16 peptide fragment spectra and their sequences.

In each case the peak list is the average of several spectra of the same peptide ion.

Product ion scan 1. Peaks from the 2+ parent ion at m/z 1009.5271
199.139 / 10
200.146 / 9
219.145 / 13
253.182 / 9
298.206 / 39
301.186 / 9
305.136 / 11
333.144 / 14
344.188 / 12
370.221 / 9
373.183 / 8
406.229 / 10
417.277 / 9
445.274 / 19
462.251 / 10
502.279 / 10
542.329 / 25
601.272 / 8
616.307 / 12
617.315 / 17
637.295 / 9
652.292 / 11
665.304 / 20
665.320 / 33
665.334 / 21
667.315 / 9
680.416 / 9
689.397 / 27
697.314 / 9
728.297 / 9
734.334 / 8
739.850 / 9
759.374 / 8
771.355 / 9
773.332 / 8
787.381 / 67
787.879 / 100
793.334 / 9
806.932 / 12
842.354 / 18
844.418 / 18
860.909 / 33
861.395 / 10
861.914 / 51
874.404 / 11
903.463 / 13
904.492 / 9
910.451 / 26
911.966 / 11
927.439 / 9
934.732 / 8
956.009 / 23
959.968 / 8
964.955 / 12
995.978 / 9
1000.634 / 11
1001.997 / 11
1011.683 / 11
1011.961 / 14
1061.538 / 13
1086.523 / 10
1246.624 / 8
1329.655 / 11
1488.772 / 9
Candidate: VVVFPFPFQGHFNPVMR, near certain
Fragment matches: b2 = 199.139; b3 = 298.206; VFP internal = 344.188; PFQ internal = 373.183; a4 = 417.277; b4 = 445.274; y4 = 502.279; b5 = 542.329; y5 = 616.307; y11(2+) = 665.334; b6 = 689.397; y13(2+) = 787.381; y13(2+) 13C = 787.879; y14(2+) = 860.909; y15(2+) = 910.451; y16(2+) = 959.968; b9 = 1061.538; y11 = 1329.655

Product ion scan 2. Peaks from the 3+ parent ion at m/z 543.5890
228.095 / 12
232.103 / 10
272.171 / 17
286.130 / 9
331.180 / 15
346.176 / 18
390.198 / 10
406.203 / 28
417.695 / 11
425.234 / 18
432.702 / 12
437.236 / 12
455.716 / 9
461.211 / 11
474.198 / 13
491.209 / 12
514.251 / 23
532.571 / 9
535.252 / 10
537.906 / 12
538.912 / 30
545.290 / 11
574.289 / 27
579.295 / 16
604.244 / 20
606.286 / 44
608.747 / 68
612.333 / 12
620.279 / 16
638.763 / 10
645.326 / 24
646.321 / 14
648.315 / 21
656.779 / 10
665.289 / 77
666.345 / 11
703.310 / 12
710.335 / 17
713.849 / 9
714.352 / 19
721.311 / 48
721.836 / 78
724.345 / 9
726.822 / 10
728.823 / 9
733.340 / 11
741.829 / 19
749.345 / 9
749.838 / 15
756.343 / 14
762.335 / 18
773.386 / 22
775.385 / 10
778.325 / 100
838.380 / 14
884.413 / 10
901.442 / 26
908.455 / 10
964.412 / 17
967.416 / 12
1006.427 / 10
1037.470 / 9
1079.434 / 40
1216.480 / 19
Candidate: WILHDWGDAEC[Carbamidomethyl]VK, near certain
Fragment matches: a2 = 272.171; y3 = 406.203; y8-NH3(2+) = 474.198; y4 = 535.252; parent-NH3(3+) = 537.906; y5 = 606.286; y10(2+) = 608.747; y11-NH3(2+) = 656.779; y11(2+) = 665.289; y6-H2O = 703.310; y6 = 721.311; y12(2+) = 721.836; b12(2+) = 741.829; y7 = 778.325; b7 = 908.455; y8 = 964.412; y9 = 1079.434; y10 = 1216.480

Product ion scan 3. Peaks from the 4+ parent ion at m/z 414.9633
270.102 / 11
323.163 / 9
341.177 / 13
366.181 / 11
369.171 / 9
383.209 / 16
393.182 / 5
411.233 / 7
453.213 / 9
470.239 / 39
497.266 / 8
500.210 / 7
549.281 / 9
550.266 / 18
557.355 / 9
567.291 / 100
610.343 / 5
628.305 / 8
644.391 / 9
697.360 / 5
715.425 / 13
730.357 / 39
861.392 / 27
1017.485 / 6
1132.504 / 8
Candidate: WLKPDGVMYPSHAR, near certain
Fragment matches: PDG internal = 270.102; KPD internal = 341.177; y3-NH3 = 366.181; PDGV internal = 369.171; y3 = 383.209; PSHA internal = 393.182; b3-NH3 = 411.233; y12(3+) = 453.213; y4 = 470.239; PDGVM internal = 500.210; y5-H2O = 549.281; y5-NH3 = 550.266; y5 = 567.291; b6 = 697.360; y6 = 730.357; y7 = 861.392; y9 = 1017.485; y10 = 1132.504

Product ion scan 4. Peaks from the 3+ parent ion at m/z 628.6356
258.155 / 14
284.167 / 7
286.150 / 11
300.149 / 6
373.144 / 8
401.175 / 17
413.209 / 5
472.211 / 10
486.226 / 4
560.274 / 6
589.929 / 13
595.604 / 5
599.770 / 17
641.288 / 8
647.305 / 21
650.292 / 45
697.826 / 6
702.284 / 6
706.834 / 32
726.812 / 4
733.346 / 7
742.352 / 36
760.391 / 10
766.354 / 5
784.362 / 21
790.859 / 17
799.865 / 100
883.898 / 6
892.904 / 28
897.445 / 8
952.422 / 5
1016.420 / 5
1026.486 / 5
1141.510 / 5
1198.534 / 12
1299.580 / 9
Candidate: VWDALTGDELHSFEHK, near certain
Fragment matches: a2 = 258.155; y2 = 284.167; b2 = 286.150; DAL internal = 300.149; WDA internal = 373.144; b3 = 401.175; y3 = 413.209; b4 = 472.211; WDAL internal = 486.226; y4 = 560.274; y15(3+) = 595.604; y10(2+) = 599.770; y11-H2O(2+) = 641.288; y5 = 647.305; y11(2+) = 650.292; y12-H2O(2+) = 697.826; y12(2+) = 706.834; y13-H2O(2+) = 733.346; y13(2+) = 742.352; y6-H2O = 766.354; y6 = 784.362; y14-H2O(2+) = 790.859; y14(2+) = 799.865; y15-H2O(2+) = 883.898; y15(2+) = 892.904; y7 = 897.445; y8 = 1026.486; y9 = 1141.510; y10 = 1198.534; y11 = 1299.580

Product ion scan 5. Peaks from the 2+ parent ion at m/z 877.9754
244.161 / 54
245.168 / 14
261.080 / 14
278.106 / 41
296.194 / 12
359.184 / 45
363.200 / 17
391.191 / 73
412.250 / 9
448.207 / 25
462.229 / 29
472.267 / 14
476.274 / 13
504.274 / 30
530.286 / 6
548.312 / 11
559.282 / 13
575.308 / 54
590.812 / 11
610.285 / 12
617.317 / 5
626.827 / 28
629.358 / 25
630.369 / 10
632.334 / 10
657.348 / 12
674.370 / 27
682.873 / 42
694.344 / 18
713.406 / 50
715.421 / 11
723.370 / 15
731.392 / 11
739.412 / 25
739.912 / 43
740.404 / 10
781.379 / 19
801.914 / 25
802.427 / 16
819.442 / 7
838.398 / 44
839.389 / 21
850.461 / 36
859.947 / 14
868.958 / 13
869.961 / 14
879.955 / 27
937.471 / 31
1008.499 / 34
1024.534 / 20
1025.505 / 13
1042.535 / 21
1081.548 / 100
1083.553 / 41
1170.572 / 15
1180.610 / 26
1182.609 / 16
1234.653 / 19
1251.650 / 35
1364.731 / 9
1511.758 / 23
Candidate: YNLLAVGSSHGALIDPK, near certain
Fragment matches: y2 = 244.161; y2 13C = 245.168; b2-NH3 = 261.080; b2 = 278.106; y3 = 359.184; a3 = 363.200; b3 = 391.191; NLLA internal = 412.250; y4 = 472.267; a4 = 476.274; b4 = 504.274; b5 = 575.308; y12(2+) = 590.812; y13-H2O(2+) = 617.317; b6-NH3 = 657.348; b6 = 674.370; y14(2+) = 682.873; y7 = 713.406; b7 = 731.392; y15(2+) = 739.412; y15(2+) 13C = 739.912; y15(2+) 13C2 = 740.404; y8 = 850.461; parent-H2O(2+) = 868.958; y10 = 1024.534; y11 = 1081.548; b12 = 1170.572; y12 = 1180.610; y13 = 1251.650; y14 = 1364.731; b15 = 1511.758

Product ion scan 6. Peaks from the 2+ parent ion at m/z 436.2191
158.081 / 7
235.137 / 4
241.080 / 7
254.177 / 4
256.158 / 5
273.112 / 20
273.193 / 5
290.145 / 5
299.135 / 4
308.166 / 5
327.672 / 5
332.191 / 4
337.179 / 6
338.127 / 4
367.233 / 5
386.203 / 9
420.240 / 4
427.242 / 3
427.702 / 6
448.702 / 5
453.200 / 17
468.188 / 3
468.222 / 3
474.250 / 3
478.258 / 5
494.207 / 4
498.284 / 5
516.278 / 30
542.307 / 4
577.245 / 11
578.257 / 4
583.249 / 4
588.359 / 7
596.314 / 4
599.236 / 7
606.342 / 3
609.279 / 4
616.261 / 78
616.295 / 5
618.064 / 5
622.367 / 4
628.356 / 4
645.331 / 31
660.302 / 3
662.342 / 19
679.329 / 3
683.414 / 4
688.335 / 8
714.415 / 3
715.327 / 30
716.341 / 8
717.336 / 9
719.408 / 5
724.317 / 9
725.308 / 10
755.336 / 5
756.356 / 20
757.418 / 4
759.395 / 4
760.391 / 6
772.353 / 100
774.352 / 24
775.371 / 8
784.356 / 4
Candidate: VGVYYDR, near certain
Fragment matches: b3 = 256.158; y2-NH3 = 273.112; y2 = 290.145; parent-NH3(2+) = 427.702; y3 = 453.200; y4-NH3 = 599.236; y4 = 616.261; y5 = 715.327; y5 13C = 716.341; y6-NH3 = 755.336; y6 = 772.353

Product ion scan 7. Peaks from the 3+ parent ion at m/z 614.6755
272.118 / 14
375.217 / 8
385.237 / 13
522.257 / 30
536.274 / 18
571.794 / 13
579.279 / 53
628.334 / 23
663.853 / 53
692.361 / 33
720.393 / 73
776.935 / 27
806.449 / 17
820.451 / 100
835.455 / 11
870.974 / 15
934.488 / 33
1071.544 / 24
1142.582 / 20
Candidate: TTSILALAHELLGPSYR, near certain
Fragment matches: b3-H2O = 272.118; SILA internal = 385.237; y4 = 522.257; y9(2+) = 536.274; y10(2+) = 571.794; y5 = 579.279; y11(2+) = 628.334; y12(2+) = 663.853; y6 = 692.361; y13(2+) = 720.393; y14(2+) = 776.935; y15(2+) = 820.451; y16(2+) = 870.974; y8 = 934.488; y9 = 1071.544; y10 = 1142.582

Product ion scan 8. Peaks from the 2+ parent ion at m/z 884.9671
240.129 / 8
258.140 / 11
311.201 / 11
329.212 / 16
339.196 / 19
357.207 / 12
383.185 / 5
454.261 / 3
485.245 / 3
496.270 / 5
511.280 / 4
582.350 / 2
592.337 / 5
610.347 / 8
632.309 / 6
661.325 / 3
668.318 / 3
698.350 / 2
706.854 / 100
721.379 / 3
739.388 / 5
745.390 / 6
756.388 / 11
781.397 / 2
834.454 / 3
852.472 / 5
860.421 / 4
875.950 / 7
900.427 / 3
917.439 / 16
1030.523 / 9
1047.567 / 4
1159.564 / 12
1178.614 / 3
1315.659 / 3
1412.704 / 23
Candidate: VGTVPGVEIGDIFYFR, near certain
Fragment matches: b3-H2O = 240.129; b3 = 258.140; a4 = 329.212; b4-H2O = 339.196; b4 = 357.207; PGVE internal = 383.185; b5 = 454.261; y3 = 485.245; PGVEI internal = 496.270; b6 = 511.280; a7 = 582.350; b7-H2O = 592.337; b7 = 610.347; y4 = 632.309; y12(2+) = 706.854; b8-H2O = 721.379; b8 = 739.388; y5 = 745.390; y13(2+) = 756.388; b9-H2O = 834.454; b9 = 852.472; y6 = 860.421; parent-H2O(2+) = 875.950; y7 = 917.439; y8 = 1030.523; y9 = 1159.564; y11 = 1315.659; y12 = 1412.704

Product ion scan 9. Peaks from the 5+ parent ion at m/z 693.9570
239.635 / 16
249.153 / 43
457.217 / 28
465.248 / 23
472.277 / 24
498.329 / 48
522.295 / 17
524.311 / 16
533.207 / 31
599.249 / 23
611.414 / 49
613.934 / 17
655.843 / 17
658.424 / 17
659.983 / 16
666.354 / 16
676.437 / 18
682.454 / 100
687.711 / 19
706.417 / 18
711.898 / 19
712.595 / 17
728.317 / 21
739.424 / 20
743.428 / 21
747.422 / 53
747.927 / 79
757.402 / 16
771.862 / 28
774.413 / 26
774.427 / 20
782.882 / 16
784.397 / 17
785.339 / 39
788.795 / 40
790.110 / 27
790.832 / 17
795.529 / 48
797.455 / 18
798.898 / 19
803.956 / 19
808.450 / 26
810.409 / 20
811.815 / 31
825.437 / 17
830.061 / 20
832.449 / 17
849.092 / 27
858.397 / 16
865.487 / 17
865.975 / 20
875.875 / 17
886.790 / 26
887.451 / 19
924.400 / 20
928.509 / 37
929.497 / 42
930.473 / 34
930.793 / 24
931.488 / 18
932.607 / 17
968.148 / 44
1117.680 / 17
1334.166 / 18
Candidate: YLGMVNMIGTHFEENHVATGFANHLAIPILR, very likely
Fragment matches: a2 = 249.153; y4 = 498.329; y5 = 611.414; y6 = 682.454; y13(2+) = 711.898; y14(2+) = 747.422; y14(2+) 13C = 747.927; y7 = 795.529; y16(2+) = 865.487; y16(2+) 13C = 865.975; y8 = 932.607; y26(3+) = 968.148; y10 = 1117.680

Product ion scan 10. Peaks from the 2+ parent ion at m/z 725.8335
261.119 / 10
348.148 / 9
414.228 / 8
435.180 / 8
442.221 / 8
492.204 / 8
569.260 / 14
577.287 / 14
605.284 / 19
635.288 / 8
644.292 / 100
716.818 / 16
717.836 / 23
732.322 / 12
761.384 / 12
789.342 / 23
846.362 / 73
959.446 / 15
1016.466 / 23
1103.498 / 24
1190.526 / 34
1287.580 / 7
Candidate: YPSSGLGGYGSSYR, near certain
Fragment matches: b2 = 261.119; b3 = 348.148; b4 = 435.180; PSSGL internal = 442.221; b5 = 492.204; y5 = 569.260; a6 = 577.287; b6 = 605.284; y13-H2O(2+) = 635.288; y13(2+) = 644.292; parent-H2O(2+) = 716.818; y6 = 732.322; y7 = 789.342; y8 = 846.362; y9 = 959.446; y10 = 1016.466; y11 = 1103.498; y12 = 1190.526; y13 = 1287.580

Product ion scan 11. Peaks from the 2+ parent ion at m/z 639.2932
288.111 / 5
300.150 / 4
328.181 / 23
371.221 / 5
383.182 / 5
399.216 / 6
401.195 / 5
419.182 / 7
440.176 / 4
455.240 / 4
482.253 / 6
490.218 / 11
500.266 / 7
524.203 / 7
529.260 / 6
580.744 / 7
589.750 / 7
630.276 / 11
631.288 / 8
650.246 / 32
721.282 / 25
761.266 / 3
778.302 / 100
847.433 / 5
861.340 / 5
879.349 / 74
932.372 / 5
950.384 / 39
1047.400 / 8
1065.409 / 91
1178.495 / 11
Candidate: VLDATGAC[Carbamidomethyl]AEDR, near certain
Fragment matches: DAT internal = 288.111; LDA internal = 300.150; b3 = 328.181; a4 = 371.221; b4 = 399.216; LDAT internal = 401.195; y3 = 419.182; y8(2+) = 440.176; b5-H2O = 482.253; y4 = 490.218; b5 = 500.266; y10-H2O(2+) = 524.203; y11-H2O(2+) = 580.744; y11(2+) = 589.750; parent-H2O(2+) = 630.276; y5 = 650.246; y6 = 721.282; y7 = 778.302; y8-H2O = 861.340; y8 = 879.349; y9-H2O = 932.372; y9 = 950.384; y10-H2O = 1047.400; y10 = 1065.409; y11 = 1178.495

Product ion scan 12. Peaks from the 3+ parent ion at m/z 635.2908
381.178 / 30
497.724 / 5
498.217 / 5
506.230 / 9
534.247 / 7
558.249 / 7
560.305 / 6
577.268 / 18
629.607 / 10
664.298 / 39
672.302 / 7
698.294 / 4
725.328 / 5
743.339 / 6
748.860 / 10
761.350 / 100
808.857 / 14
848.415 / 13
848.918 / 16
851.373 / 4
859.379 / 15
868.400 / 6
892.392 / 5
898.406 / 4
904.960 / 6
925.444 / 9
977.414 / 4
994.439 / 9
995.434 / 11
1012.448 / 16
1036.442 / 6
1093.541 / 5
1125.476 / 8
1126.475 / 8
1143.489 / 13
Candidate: WTSWHGLGSMPSAEAMR, near certain
Fragment matches: y7(2+) = 381.178; b9-H2O(2+) = 497.724; b9-H2O(2+) 13C = 498.217; y4 = 506.230; y5 = 577.268; parent-NH3(3+) = 629.607; y6 = 664.298; y13(2+) = 672.302; b5 = 698.294; y7-H2O = 743.339; y7 = 761.350; y15(2+) = 808.857; y16(2+) = 859.379; b7 = 868.400; y8 = 892.392; b9-H2O = 994.439; b9-H2O 13C = 995.434; b9 = 1012.448; y10 = 1036.442; b10-H2O = 1125.476; b10-H2O 13C = 1126.475; b10 = 1143.489

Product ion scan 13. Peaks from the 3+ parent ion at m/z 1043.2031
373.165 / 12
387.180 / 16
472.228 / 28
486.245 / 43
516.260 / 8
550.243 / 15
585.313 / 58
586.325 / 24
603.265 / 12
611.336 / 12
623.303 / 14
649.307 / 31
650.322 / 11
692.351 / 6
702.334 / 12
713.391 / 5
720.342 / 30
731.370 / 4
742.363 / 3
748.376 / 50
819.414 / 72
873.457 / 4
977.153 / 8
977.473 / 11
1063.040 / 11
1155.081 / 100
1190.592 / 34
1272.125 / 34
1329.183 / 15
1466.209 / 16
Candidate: VVSGELYAPSPAALAELDALEGTHIGVYER, very likely
Fragment matches: VSGE internal = 373.165; SGEL internal = 387.180; b5 = 472.228; y9(2+) = 516.260; b6 = 585.313; b6 13C = 586.325; y5 = 623.303; b7 = 748.376; b8 = 819.414; y7 = 873.457; y28(3+) = 977.153; y28(3+) 13C = 977.473; y20(2+) = 1063.040; y22(2+) = 1155.081; y23(2+) = 1190.592; y24(2+) = 1272.125

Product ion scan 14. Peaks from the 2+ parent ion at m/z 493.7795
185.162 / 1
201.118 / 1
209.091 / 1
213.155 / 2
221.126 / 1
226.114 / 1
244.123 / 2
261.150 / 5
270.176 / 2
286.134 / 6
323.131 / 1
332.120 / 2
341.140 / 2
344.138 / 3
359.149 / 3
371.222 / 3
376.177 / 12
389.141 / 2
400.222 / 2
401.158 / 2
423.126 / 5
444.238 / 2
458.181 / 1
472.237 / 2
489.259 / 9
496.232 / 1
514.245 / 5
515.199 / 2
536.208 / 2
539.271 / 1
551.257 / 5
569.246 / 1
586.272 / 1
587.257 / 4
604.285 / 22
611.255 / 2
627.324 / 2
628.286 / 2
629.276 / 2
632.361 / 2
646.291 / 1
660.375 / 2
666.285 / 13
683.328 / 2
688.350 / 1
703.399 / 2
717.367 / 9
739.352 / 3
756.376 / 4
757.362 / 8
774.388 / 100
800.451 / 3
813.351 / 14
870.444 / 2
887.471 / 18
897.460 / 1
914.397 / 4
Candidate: VIGIDIDNK, near certain
Protein match: Alcohol dehydrogenase class-3 (FDH, P93629)
Fragment matches: a2 = 185.162; b2 = 213.155; y2-NH3 = 244.123; y2 = 261.150; b3 = 270.176; GID internal = 286.134; DID internal = 344.138; y3-NH3 = 359.149; y3 = 376.177; y8(2+) = 444.238; DIDN internal = 458.181; y4-NH3 = 472.237; y4 = 489.259; y5-H2O = 586.272; y5-NH3 = 587.257; y5 = 604.285; y6 = 717.367; y7-H2O = 756.376; y7-NH3 = 757.362; y7 = 774.388; y8-NH3 = 870.444; y8 = 887.471

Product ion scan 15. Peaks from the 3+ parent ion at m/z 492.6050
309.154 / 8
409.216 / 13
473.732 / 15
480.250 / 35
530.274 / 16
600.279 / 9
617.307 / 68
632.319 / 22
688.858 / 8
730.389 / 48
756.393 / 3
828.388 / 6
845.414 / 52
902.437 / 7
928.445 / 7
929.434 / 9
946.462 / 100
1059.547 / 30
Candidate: VLGFLTDLHASFR, near certain
Fragment matches: y5(2+) = 309.154; y3 = 409.216; y8(2+) = 473.732; y4 = 480.250; y9(2+) = 530.274; y5-NH3 = 600.279; y5 = 617.307; y11(2+) = 632.319; y12(2+) = 688.858; y6 = 730.389; y7-NH3 = 828.388; y7 = 845.414; y8-H2O = 928.445; y8-NH3 = 929.434; y8 = 946.462; y9 = 1059.547

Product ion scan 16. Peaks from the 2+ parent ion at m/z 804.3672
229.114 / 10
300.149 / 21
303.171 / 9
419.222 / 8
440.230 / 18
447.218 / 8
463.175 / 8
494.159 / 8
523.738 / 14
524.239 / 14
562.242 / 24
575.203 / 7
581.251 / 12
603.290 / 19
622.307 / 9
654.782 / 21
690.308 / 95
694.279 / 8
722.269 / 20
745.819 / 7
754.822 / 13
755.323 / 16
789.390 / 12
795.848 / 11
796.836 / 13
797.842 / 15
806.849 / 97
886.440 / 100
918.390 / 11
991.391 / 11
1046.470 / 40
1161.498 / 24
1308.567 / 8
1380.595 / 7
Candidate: VEAFDC[Carbamidomethyl]PVSYHQR, near certain
Fragment matches: b2 = 229.114; b3 = 300.149; y2 = 303.171; a4 = 419.222; y3 = 440.230; b4 = 447.218; EAFD internal = 463.175; AFDC[Carbamidomethyl] internal = 494.159; y8(2+) = 523.738; y8(2+) 13C = 524.239; b5 = 562.242; y9(2+) = 581.251; y4 = 603.290; y10(2+) = 654.782; a6 = 694.279; b6 = 722.269; y12-H2O(2+) = 745.819; y12(2+) = 754.822; y12(2+) 13C = 755.323; y6 = 789.390; parent-NH3(2+) = 795.848; y7 = 886.440; b8 = 918.390; y8 = 1046.470; y9 = 1161.498; y10 = 1308.567

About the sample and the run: The sample was prepared from Zea mays. Fragmentation | CID.